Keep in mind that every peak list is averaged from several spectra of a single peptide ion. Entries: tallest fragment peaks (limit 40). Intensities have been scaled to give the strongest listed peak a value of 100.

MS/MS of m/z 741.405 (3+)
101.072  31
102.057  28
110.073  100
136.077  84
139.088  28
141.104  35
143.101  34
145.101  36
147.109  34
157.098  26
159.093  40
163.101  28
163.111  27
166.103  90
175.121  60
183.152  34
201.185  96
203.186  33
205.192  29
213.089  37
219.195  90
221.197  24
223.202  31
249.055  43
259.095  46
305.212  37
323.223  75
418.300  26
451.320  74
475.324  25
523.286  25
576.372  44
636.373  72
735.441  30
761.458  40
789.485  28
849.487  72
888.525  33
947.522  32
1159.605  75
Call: (+304.21)-MSLVNITPDADGTTLTLR (90%)
Mods: an iTRAQ 8-plex tag on the N-terminus
Theoretical neutral mass: 2221.1931 Da
Protein match: Uncharacterized lipoprotein YajI (yajI, P46122)
Location: 85-102
Protein's organism: Escherichia coli
Residues the ladder does not order: M1-S2, I6-T7, P8-D9, A10-D11, G12-L17
Peak assignments: y1 at 175.121; cleaved tag at 305.212; b2 at 523.286; b3 at 636.373; b4 at 735.441; y7 at 761.458; b5 at 849.487; y9 at 947.522; y11 at 1159.605

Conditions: In terms of species, the sample is from Escherichia coli. Tandem mass spectra were obtained by HCD.